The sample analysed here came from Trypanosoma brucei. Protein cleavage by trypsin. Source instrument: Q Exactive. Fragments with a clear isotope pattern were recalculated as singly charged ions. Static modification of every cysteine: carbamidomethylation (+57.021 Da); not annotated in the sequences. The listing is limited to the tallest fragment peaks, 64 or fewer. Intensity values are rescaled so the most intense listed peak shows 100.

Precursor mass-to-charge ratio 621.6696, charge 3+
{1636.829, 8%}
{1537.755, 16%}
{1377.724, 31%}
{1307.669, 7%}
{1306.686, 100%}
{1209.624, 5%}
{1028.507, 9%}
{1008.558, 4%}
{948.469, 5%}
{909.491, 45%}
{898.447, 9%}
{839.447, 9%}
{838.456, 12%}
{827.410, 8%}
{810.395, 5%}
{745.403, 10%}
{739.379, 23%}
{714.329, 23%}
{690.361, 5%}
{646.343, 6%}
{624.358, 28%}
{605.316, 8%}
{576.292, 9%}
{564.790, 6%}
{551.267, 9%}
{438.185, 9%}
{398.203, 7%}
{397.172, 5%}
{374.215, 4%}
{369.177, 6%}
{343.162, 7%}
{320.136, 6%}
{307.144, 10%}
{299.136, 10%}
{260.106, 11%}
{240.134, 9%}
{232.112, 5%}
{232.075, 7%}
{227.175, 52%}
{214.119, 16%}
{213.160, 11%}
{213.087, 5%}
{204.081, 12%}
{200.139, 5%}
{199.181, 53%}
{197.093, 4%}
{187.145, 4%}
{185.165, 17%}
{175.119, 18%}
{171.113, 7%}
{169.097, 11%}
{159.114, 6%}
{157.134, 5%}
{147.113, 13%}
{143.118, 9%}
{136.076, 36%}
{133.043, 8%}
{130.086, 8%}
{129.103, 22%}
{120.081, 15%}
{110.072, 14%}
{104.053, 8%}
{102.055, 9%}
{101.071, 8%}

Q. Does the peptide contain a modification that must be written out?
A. None to report.

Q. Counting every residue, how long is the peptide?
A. 17 residues in total.

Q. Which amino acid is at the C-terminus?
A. R, arginine.

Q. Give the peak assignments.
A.
175.119,y1
374.215,y3
624.358,y5
739.379,y6
838.456,y7
909.491,y8
1008.558,y9
1209.624,y11
605.316,y11(2+)
1306.686,y12
1377.724,y13
1537.755,y14
1636.829,y15
227.175,b2
810.395,y15-NH3(2+)
199.181,a2
143.118,VA-CO internal
169.097,AP internal
171.113,VA internal
185.165,LV-CO internal
204.081,CA-CO internal
213.160,LV internal
214.119,NV internal
232.075,CA internal
232.112,VC-CO internal
260.106,VC internal
299.136,PSN internal
398.203,PSNV internal
101.071,Imm-Q
110.072,Imm-H
133.043,Imm-C(cam)

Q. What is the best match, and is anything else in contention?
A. ILVCAPSNVAVDHLAQR [very high, 99%]

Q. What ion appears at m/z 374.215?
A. Peak at m/z 374.215, assigned y3: the last 3 residues (AQR), charge 1+.

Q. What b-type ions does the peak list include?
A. b2.

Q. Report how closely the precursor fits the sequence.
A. +2.0 ppm, based on a calculated m/z of 621.6684.

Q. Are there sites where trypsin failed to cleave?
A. It has none.